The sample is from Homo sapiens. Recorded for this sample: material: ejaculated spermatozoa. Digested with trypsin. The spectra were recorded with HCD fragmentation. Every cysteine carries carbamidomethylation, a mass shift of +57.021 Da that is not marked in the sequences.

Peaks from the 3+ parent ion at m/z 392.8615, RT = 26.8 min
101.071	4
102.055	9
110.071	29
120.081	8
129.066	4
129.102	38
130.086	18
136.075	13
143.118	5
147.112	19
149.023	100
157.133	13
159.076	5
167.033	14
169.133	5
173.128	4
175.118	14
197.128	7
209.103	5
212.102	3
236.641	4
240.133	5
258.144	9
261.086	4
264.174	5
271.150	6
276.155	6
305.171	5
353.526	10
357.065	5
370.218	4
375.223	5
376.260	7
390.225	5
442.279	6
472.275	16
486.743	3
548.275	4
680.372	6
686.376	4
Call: M[Oxidation]SYVAHPVEK (prob. 0.99)
Mods: oxidation on M1
Mass error: -1.5 ppm
Bond coverage: 7 of 9
Precursor neutral mass: 1175.563 Da
Assignments: 129.102 is y1-H2O, 110.071 is immonium H, 147.112 is y1, 130.086 is y1-NH3, 472.275 is y4, 136.075 is immonium Y, 258.144 is y2-H2O, 102.055 is immonium E, 276.155 is y2, 680.372 is y6, 390.225 is y7^2, 305.171 is y5^2, 375.223 is y3, 236.641 is y4^2